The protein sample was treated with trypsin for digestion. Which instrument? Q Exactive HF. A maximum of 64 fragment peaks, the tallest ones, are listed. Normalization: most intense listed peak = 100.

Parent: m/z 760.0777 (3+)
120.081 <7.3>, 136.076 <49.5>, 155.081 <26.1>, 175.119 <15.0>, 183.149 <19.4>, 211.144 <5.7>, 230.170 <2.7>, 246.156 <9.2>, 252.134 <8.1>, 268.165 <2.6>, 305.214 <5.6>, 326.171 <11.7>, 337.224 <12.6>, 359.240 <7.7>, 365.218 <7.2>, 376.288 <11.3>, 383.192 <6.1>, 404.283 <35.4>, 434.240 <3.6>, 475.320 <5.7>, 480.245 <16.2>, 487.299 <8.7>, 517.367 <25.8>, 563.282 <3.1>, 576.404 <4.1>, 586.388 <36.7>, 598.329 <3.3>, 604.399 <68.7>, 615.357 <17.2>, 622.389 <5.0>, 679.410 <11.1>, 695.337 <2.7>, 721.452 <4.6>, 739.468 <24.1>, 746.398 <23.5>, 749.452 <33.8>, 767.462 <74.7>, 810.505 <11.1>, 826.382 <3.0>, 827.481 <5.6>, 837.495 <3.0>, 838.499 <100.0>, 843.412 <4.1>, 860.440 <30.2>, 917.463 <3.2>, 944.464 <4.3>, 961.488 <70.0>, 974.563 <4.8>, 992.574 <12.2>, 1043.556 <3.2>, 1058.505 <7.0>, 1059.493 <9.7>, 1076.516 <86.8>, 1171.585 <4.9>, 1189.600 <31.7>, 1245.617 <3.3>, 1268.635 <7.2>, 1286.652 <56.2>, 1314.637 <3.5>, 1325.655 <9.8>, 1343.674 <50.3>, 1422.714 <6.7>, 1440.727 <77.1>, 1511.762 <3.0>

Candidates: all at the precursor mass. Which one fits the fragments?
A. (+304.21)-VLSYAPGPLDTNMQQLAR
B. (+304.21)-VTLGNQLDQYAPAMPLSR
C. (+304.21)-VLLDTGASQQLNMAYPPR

Answer: A
Tally of matched b and y ions: 20 for A, 2 for B and 4 for C.

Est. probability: 99%
Identified fragments: 136.076 -> Y immonium, 155.081 -> int(PG), 175.119 -> y1, 183.149 -> int(PL-CO), 211.144 -> int(PL), 246.156 -> y2, 252.134 -> int(PGP), 268.165 -> int(GPL), 305.214 -> tag ion, 326.171 -> int(PLD), 359.240 -> y3, 365.218 -> int(PGPL), 376.288 -> a1, 383.192 -> int(GPLD), 404.283 -> b1, 480.245 -> int(PGPLD), 487.299 -> y4, 517.367 -> b2, 576.404 -> a3, 586.388 -> b3-H2O, 598.329 -> y5-NH3, 604.399 -> b3, 615.357 -> y5, 739.468 -> a4, 746.398 -> y6, 749.452 -> b4-H2O, 767.462 -> b4, 810.505 -> a5, 838.499 -> b5, 843.412 -> y7-NH3, 860.440 -> y7, 944.464 -> y8-NH3, 961.488 -> y8, 974.563 -> b7-H2O, 992.574 -> b7, 1058.505 -> y9-H2O, 1059.493 -> y9-NH3, 1076.516 -> y9, 1171.585 -> y10-H2O, 1189.600 -> y10, 1268.635 -> y11-H2O, 1286.652 -> y11, 1325.655 -> y12-H2O, 1343.674 -> y12, 1422.714 -> y13-H2O, 1440.727 -> y13, 1511.762 -> y14